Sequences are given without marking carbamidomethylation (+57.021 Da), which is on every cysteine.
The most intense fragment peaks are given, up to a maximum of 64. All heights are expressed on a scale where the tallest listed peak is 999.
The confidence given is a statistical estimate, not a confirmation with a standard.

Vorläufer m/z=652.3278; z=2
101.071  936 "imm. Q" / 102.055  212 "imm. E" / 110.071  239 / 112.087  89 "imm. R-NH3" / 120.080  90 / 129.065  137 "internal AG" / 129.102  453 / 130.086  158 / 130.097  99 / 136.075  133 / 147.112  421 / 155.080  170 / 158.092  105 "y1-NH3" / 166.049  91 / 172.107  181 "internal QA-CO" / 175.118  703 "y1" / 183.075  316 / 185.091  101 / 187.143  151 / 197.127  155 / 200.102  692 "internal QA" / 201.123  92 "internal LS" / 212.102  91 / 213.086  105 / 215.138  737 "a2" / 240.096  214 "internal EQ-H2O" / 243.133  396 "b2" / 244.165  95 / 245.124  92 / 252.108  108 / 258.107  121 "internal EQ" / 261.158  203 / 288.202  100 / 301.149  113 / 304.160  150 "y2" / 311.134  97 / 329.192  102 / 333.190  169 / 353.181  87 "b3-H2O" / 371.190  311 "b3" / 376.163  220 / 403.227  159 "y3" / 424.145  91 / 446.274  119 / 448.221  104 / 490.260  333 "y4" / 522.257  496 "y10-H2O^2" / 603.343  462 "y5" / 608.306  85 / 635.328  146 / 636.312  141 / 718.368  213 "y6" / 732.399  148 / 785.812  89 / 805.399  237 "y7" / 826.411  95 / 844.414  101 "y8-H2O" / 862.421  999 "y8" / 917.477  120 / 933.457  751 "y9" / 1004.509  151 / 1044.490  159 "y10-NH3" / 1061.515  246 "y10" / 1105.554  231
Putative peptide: LEQAGSDLSVER 0.99
Monoisotopic mass: 1302.6416 Da | Error: -0.4 ppm | Matched intensity: 62% | Cleavages seen: 10 of 11 | Protein: Dymeclin (DYM, A0A671VZQ2) | Species: Sparus aurata | Neutral mass: 1302.641 Da

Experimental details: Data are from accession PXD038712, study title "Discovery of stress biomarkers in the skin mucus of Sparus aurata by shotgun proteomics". The biological source of the sample is Sparus aurata. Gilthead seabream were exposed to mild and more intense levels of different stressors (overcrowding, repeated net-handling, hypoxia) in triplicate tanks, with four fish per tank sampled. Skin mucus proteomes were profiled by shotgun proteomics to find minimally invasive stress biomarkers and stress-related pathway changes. Conditions of this sample: material: skin mucus; treatment: hypoxia. The sample was digested using trypsin. The mass spectrometer was Q Exactive.